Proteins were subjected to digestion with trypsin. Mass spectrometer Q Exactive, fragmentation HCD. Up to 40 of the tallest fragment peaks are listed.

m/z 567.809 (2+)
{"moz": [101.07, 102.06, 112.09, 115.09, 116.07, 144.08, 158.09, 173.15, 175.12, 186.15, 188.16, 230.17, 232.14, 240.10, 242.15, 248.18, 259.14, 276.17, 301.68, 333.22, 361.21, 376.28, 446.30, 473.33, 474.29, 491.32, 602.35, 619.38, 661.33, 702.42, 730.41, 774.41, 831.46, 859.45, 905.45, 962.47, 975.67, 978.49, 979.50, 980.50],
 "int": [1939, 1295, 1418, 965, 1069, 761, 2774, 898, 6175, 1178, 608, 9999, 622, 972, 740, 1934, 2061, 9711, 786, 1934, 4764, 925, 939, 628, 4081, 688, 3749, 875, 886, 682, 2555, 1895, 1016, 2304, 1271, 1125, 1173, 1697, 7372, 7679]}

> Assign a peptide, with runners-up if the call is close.
(+229.16)-MIQQETR
Confidence: 0.99

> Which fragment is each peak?
101.07 (immonium Q); 102.06 (immonium E); 112.09 (immonium R-NH3); 158.09 (y1-NH3); 175.12 (y1); 230.17 (intact tag); 242.15 (internal IQ); 259.14 (y2-NH3); 276.17 (y2); 333.22 (a1); 361.21 (b1); 446.30 (a2); 474.29 (b2); 602.35 (b3); 661.33 (y5); 702.42 (a4); 730.41 (b4); 774.41 (y6); 831.46 (a5); 859.45 (b5)

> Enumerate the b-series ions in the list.
b1, b2, b3, b4 and b5.

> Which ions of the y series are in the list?
y1, y2, y5 and y6.

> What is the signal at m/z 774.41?
m/z 774.41 = y6; the last 6 residues (IQQETR), charge 1+.

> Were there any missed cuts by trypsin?
No missed sites.